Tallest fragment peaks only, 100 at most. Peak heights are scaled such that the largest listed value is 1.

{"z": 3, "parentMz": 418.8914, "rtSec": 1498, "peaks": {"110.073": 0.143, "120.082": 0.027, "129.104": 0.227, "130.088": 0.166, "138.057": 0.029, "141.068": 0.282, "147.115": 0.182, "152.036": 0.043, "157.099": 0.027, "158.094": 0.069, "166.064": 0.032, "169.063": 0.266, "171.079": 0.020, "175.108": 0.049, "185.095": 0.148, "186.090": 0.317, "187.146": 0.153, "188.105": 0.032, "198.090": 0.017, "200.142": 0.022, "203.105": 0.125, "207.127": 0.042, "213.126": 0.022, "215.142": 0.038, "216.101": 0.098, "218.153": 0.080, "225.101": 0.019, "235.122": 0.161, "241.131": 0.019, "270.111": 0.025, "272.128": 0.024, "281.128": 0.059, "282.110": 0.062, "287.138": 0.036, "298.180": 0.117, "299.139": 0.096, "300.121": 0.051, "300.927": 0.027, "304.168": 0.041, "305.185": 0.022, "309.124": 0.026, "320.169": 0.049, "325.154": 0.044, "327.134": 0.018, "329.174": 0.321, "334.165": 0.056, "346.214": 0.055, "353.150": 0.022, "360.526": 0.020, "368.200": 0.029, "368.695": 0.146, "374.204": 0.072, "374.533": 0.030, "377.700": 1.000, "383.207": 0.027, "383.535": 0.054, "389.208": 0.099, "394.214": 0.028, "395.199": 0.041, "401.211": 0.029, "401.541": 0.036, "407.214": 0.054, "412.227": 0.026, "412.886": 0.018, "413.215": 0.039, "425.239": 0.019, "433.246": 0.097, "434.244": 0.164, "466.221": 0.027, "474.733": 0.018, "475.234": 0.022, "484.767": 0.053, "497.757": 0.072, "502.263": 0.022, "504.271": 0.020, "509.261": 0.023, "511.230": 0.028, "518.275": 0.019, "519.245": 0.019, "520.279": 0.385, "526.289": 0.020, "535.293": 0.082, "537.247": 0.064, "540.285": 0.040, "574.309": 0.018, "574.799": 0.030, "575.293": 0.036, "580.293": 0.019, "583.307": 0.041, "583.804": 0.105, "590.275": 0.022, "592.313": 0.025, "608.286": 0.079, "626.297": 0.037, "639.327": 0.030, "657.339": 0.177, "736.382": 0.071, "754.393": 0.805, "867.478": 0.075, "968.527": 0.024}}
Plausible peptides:
1. ANTTLPHSSGAAK (very strong, 99%)
Mods: none
Chemical formula: C52H87N17O19
Matched intensity: 74%
Backbone bonds with an ion: 11 of 12
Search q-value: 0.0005
Observed mass: 1253.652 Da
Termini: one end was not made by the enzyme
Residues the ladder does not order: G10-A11
Peak identities:
  377.700 y8++
  754.393 y8
  520.279 y6
  329.174 y7++
  186.090 b2
  169.063 b2-NH3
  129.104 y1-H2O
  147.115 y1
  657.339 y7
  130.088 y1-NH3
  434.244 y9++
  235.122 int. PH
  187.146 int. TL-CO
  185.095 int. TT-H2O
  368.695 y8-H2O++
  110.073 imm. H
  203.105 int. TT
  583.804 y12-NH3++
  216.101 int. NT
  433.246 y5
  535.293 y11++
  218.153 y2
  867.478 y9
  736.382 y8-H2O
  158.094 a2
  537.247 int. PHSSGA
  346.214 y4
  484.767 y10++
  320.169 y7-H2O++
  175.108 int. TT-CO
  207.127 int. PH-CO
  583.307 y12-H2O++
  413.215 parent-NH3+++
  215.142 int. TL
  287.138 b3
  188.105 int. NT-CO
  639.327 y7-H2O
  368.200 b7++
  592.313 y12++
  270.111 b3-NH3
  968.527 y10
  502.263 y6-H2O
  200.142 y2-H2O
  526.289 y11-H2O++
  425.239 y9-H2O++
  225.101 int. HS
  474.733 b10-H2O++
  412.886 parent-H2O+++
  198.090 int. NT-H2O

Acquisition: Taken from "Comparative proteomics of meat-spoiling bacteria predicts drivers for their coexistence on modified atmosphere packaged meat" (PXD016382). Conditions of this sample: material: bacterial cells; medium: meat simulation medium; time: exponential growth phase. Enzyme used for proteolysis: trypsin. The spectra come from Q Exactive HF-X, and fragmentation was by HCD.